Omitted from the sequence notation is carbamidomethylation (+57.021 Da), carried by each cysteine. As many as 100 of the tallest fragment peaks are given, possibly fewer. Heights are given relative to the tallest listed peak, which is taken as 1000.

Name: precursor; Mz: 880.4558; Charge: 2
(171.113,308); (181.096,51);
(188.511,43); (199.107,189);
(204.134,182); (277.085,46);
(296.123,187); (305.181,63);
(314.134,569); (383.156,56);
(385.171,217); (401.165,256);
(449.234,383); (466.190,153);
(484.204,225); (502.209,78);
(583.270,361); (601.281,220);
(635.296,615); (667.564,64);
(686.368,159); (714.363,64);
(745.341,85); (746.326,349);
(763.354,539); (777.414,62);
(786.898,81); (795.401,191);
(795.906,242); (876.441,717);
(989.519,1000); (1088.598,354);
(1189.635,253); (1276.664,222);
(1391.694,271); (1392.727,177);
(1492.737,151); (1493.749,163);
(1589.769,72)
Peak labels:
171.113	b(2)
181.096	internal-PT-H2O
199.107	internal-PT
204.134	y(2)
296.123	internal-PTD-H2O
305.181	y(3)
314.134	internal-PTD
385.171	internal-APTD
401.165	internal-PTDS
449.234	y(5)
502.209	internal-PTDST
601.281	internal-PTDSTV
635.296	y(7)
745.341	y(8)-H2O
746.326	y(8)-NH3
763.354	y(8)
786.898	y(16)-NH3²⁺
795.401	y(16)²⁺
795.906	y(16)²⁺ 13C
876.441	y(9)
989.519	y(10)
1088.598	y(11)
1189.635	y(12)
1276.664	y(13)
1391.694	y(14)
1492.737	y(15)
1493.749	y(15) 13C
Proposed peptide: VAPTDSTVLIQGESGTGK (0.99)
Modified residues: none; Chemical formula: C74H126N20O29; Calculated mass: 1758.9000 Da; Bonds covered: 13 of 17; From protein: Alginate biosynthesis transcriptional regulatory protein AlgB (cbrB, Q9HV73); Residues: 166-183; Taxon: Pseudomonas aeruginosa; Measured neutral mass: 1758.897 Da; Order not shown by the fragments: V1-A2, G12-E13, S14-G15, G17-K18

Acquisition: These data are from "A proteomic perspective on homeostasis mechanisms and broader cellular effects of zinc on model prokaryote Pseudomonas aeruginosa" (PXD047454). The specimen is from Pseudomonas aeruginosa PAO1. Sample details: material: cells; medium: M9 minimal medium; time: 16 h (mid-log phase). Protease for the digest: trypsin. Acquisition was done on Q Exactive.